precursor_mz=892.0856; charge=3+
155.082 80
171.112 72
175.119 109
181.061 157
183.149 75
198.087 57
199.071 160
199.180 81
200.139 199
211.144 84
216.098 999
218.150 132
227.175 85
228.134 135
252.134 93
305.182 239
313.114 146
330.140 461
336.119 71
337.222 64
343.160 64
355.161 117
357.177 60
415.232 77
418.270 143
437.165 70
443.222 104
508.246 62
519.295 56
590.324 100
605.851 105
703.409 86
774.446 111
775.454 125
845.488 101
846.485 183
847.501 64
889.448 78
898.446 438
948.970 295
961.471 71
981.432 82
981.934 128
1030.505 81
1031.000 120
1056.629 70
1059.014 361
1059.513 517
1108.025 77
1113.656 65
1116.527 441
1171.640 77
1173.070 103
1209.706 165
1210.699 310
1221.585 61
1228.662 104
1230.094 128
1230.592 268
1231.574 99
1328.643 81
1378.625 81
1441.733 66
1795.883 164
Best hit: SQNLDGYTPEQIFERGEYELSAK
Probability: 90%
Modifications: none
Elemental formula: C117H176N30O42
Precursor error: -7.8 ppm
Matched intensity: 66%
Bond coverage: 12 of 22
Protein: Outer membrane protein assembly factor BamD (bamD, Q5LU52)
Location: 35-57
Species: Ruegeria pomeroyi
Assigned peaks:
  218.150 y2
  305.182 y3
  418.270 y4
  1328.643 y11
  1441.733 y12
  1795.883 y15
  898.446 y15(2+)
  948.970 y16(2+)
  1030.505 y17(2+)
  1059.014 y18(2+)
  1116.527 y19(2+)
  1173.070 y20(2+)
  1230.094 y21(2+)
  216.098 b2
  330.140 b3
  443.222 b4
  200.139 y2-18
  889.448 y15-18(2+)
  1221.585 y21-17(2+)
  198.087 b2-18
  199.071 b2-17
  313.114 b3-17
  415.232 a4
  228.134 int. NL
  336.119 int. DGY
  343.160 int. NLD
  355.161 int. PEQ
  437.165 int. DGYT
  1031.000 y17(2+) isotope
  1059.513 y18(2+) isotope
  1230.592 y21(2+) isotope

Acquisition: Species listed for the study: Alteromonas macleodii and Ruegeria pomeroyi DSS-3. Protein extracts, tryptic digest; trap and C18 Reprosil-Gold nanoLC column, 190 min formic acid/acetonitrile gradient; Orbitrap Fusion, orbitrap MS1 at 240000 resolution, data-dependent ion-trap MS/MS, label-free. Experimental condition: strain: DSS-3; material: cells; medium: acetate. Proteins were digested with trypsin. The measurements were made on Orbitrap Fusion.